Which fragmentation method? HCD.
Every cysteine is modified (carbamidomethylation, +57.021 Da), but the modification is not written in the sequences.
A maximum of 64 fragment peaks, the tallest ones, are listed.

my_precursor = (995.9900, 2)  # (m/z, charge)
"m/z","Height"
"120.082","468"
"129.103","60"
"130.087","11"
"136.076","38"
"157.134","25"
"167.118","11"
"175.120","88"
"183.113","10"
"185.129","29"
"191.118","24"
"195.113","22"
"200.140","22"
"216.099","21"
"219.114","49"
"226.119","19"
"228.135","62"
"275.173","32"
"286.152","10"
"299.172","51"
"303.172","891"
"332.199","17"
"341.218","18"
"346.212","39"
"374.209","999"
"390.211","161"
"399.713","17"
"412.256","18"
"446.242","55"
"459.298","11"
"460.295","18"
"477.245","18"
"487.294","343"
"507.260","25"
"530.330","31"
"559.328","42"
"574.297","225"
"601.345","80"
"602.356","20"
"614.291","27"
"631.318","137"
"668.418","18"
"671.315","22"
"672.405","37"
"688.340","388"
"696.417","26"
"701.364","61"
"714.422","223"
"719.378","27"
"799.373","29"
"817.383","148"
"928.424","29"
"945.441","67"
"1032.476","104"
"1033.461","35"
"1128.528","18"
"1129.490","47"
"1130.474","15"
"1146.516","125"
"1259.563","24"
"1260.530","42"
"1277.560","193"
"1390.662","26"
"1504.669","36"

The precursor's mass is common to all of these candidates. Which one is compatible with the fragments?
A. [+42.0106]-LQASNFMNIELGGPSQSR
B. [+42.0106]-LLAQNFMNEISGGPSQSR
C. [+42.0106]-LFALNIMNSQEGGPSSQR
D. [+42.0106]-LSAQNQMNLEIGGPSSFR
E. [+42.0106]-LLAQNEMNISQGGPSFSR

C; [+42.0106]-LFALNIMNSQEGGPSSQR. b and y ions matched: 6 for A, 6 for B, 15 for C, 1 for D and 1 for E.

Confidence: 0.99
Fragment ions:
| m/z | ion |
|---|---|
| 120.08 | imm F |
| 157.13 | int AL-CO |
| 175.12 | y1 |
| 185.13 | int AL |
| 191.12 | int FA-CO |
| 200.14 | int LN-CO |
| 216.10 | int SQ |
| 219.11 | int FA |
| 228.14 | int LN |
| 286.15 | y2-NH3 |
| 299.17 | int ALN |
| 303.17 | b2 |
| 332.20 | int FAL |
| 341.22 | int LNI |
| 346.21 | a3 |
| 374.21 | b3 |
| 390.21 | y3 |
| 412.26 | int ALNI |
| 446.24 | int FALN |
| 459.30 | a4 |
| 477.25 | y4 |
| 487.29 | b4 |
| 574.30 | y5 |
| 614.29 | y6-NH3 |
| 631.32 | y6 |
| 671.32 | y7-NH3 |
| 688.34 | y7 |
| 696.42 | b6-H2O |
| 714.42 | b6 |
| 799.37 | y8-H2O |
| 817.38 | y8 |
| 928.42 | y9-NH3 |
| 945.44 | y9 |
| 1032.48 | y10 |
| 1129.49 | y11-NH3 |
| 1146.52 | y11 |
| 1260.53 | y12-NH3 |
| 1277.56 | y12 |